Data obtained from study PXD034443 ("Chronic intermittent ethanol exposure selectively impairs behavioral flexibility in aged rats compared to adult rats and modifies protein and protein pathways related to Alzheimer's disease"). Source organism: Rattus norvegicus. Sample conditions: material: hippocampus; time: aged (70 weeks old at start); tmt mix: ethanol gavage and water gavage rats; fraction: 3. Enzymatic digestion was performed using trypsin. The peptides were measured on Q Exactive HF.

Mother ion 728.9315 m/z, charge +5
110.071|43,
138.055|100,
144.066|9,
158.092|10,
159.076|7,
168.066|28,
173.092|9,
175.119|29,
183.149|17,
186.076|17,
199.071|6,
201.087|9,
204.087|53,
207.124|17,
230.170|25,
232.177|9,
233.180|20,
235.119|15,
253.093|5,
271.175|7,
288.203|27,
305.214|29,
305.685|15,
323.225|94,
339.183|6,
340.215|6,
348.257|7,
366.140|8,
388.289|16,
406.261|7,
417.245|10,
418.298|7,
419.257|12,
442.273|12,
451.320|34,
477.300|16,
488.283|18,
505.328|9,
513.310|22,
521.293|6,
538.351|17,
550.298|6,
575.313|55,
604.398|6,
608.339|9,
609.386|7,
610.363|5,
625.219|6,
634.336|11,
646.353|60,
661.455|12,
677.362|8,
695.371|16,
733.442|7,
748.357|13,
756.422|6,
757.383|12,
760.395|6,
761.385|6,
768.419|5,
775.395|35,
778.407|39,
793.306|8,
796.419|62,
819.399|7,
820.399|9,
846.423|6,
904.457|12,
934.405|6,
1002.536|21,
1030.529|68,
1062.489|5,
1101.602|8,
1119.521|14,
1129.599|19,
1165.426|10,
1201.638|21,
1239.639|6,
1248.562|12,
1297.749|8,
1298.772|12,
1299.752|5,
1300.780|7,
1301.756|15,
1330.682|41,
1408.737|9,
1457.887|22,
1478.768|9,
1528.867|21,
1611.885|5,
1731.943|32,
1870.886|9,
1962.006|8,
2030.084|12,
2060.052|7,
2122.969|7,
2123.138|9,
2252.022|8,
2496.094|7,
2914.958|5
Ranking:
* [TMTpro]-TAMSTPHVAEPAEN[Deamidated]EHDEQDENGAEASAELR 40%
Observed mass: 3639.621 Da
Fragment annotation:
175.119  y1
288.203  y2
417.245  y3
488.283  y4
575.313  y5
646.353  y6
775.395  y7
406.261  b1
477.300  b2
608.339  b3
695.371  b4
796.419  b5
1030.529  b7
1129.599  b8
1870.886  b15
2122.969  b17
2252.022  b18
158.092  y1-NH3
271.175  y2-NH3
757.383  y7-H2O
677.362  b4-H2O
778.407  b5-H2O
768.419  a5
1002.536  a7
1101.602  a8
110.071  imm H
305.214  intact tag